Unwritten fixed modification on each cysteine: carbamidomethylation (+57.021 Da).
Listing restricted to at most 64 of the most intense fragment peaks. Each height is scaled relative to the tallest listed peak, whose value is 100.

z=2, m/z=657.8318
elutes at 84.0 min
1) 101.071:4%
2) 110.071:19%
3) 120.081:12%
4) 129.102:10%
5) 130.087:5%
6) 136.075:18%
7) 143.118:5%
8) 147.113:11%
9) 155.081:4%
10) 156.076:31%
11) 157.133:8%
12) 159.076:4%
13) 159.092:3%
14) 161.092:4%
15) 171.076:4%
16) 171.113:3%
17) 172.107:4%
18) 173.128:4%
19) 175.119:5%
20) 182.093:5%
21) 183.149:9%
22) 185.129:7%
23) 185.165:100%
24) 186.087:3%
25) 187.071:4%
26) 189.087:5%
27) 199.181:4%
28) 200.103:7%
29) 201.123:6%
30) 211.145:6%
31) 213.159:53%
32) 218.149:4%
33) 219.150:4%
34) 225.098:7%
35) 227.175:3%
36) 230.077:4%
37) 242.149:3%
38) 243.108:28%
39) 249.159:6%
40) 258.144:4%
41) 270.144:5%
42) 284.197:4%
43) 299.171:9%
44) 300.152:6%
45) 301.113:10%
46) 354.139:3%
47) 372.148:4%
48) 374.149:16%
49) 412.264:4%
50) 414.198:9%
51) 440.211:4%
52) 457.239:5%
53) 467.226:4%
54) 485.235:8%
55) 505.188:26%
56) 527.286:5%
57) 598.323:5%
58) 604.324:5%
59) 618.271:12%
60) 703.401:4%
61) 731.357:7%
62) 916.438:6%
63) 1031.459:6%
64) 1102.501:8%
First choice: VLADGGALIMMSH [firm]
Theoretical neutral mass: 1313.6472 Da; Precursor mass error: +1.4 ppm; Backbone bonds with an ion: 9 of 12; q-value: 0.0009; Neutral mass: 1313.649 Da; Peptide ends: one end was not made by the enzyme; Order not fixed by the main ion series: V1-L2, G5-A7
Annotation:
| m/z | ion |
|---|---|
| 185.165 | a(2) |
| 213.159 | b(2) |
| 156.076 | y(1) |
| 243.108 | y(2) |
| 505.188 | y(4) |
| 110.071 | imm. H |
| 374.149 | y(3) |
| 618.271 | y(5) |
| 301.113 | ADGG internal |
| 299.171 | GGAL internal |
| 1102.501 | y(11) |
| 157.133 | LA-CO internal |
| 731.357 | y(6) |
| 225.098 | y(2)-H2O |
| 185.129 | LA internal |
| 916.438 | y(9) |
| 300.152 | LAD internal |
| 1031.459 | y(10) |
| 230.077 | DGG internal |
| 159.076 | AD-CO internal |
| 199.181 | LI-CO internal |
| 187.071 | AD internal |
| 284.197 | b(3) |
| 186.087 | GGA internal |
| 227.175 | LI internal |
| 242.149 | GAL internal |

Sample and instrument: Sample details: organism: human gut metagenome; material: feces. The digest was prepared with trypsin. The peptides were measured on Q Exactive HF.